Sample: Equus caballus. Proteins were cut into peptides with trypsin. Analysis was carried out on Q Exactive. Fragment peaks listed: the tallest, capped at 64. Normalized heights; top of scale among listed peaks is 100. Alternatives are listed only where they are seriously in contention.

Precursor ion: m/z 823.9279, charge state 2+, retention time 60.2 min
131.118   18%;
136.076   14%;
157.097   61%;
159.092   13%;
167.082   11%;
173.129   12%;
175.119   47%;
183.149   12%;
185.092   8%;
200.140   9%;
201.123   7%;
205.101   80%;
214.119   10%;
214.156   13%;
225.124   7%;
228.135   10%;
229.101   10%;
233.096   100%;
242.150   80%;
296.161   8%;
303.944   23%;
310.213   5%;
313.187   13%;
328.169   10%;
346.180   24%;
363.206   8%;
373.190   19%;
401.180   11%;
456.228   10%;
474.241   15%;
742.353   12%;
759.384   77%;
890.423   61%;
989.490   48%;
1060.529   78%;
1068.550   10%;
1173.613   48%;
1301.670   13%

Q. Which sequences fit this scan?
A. TMLQIAVMPMLNER (0.99)

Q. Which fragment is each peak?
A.
- 233.096: b2
- 205.101: a2
- 242.150: int LQ
- 1060.529: y9
- 759.384: y6
- 890.423: y7
- 1173.613: y10
- 989.490: y8
- 175.119: y1
- 346.180: b3
- 373.190: int MLQ
- 474.241: b4
- 1301.670: y11
- 313.187: int QIA
- 214.156: int LQ-CO
- 742.353: y6-NH3
- 401.180: y3-NH3
- 229.101: int MP
- 328.169: b3-H2O
- 456.228: b4-H2O
- 228.135: int LN
- 200.140: int LN-CO

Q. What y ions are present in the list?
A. y1, y6, y7, y8, y9, y10 and y11.